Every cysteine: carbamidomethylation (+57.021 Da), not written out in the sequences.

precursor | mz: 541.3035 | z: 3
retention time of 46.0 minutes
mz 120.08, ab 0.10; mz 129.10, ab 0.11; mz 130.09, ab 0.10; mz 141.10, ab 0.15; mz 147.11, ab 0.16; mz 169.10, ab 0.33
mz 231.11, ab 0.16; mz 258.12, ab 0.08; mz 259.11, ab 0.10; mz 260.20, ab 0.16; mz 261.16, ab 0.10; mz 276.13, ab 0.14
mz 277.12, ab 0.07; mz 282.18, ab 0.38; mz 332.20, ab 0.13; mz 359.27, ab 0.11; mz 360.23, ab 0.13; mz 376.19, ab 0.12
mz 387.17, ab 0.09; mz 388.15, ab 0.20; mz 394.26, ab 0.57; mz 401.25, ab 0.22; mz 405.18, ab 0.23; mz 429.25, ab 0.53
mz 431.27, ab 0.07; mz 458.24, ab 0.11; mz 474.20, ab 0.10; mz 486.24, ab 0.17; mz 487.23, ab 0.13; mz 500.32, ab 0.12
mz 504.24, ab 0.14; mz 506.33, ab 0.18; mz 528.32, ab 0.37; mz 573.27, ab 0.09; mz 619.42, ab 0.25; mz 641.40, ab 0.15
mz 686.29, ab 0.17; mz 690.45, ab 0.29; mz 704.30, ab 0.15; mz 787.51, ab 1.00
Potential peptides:
* QFEVMSIPALFVLK (prob. 99%)
Modifications: none; Molecular formula: C78H124N16O19S; Precursor error: -3.9 ppm; Backbone bonds with an ion: 10 of 13; Precursor neutral mass: 1620.889 Da
Fragment ions:
F immonium 120.08
y1-H2O 129.10
y1-NH3 130.09
internal-PA-CO 141.10
y1 147.11
internal-PA 169.10
internal-VM 231.11
b2-H2O 258.12
b2-NH3 259.11
y2 260.20
internal-LF 261.16
b2 276.13
internal-FE 277.12
internal-IPA 282.18
internal-ALF 332.20
y3 359.27
internal-LFV 360.23
internal-FEV 376.19
b3-H2O 387.17
b3-NH3 388.15
y7^2 394.26
b3 405.18
internal-PALF 429.25
internal-ALFV 431.27
b4-H2O 486.24
b4 504.24
y4 506.33
internal-PALFV 528.32
y5 619.42
internal-PALFVL 641.40
y6 690.45
b6-H2O 704.30
y7 787.51

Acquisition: Digestion: trypsin. Recorded with HCD fragmentation (instrument: Q Exactive HF).